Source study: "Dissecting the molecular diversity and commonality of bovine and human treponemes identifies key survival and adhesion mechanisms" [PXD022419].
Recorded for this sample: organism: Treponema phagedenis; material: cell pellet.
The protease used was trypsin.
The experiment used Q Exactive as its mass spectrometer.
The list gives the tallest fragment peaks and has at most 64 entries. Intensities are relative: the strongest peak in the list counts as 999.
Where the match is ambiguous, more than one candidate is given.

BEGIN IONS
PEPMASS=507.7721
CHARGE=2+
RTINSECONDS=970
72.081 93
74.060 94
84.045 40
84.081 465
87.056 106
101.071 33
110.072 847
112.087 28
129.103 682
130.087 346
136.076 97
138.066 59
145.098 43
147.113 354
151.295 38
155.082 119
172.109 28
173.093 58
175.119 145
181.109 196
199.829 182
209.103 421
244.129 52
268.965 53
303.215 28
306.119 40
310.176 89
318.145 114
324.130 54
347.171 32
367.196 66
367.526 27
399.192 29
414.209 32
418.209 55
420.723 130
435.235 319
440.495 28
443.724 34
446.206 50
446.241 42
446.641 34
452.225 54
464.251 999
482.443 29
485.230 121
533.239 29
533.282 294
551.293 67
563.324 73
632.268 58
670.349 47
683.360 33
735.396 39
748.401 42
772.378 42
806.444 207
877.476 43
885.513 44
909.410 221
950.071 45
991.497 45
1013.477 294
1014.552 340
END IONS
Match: HADKVPGYK - firm
Modifications: none
Calculated monoisotopic mass: 1013.5294 Da
Error: +0.2 ppm
Share of listed intensity explained: 65%
Bonds covered: 8 of 8
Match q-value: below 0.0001
Precursor neutral mass: 1013.530 Da
Interpreted peaks:
147.113,y1
310.176,y2
367.196,y3
464.251,y4
563.324,y5
806.444,y7
877.476,y8
209.103,b2
324.130,b3
452.225,b4
551.293,b5
129.103,y1-H2O
130.087,y1-NH3
446.241,y4-H2O
306.119,b3-H2O
533.282,b5-H2O
181.109,a2
155.082,PG internal
244.129,DK internal
318.145,PGY internal
72.081,immonium V
84.081,immonium K-NH3
110.072,immonium H
136.076,immonium Y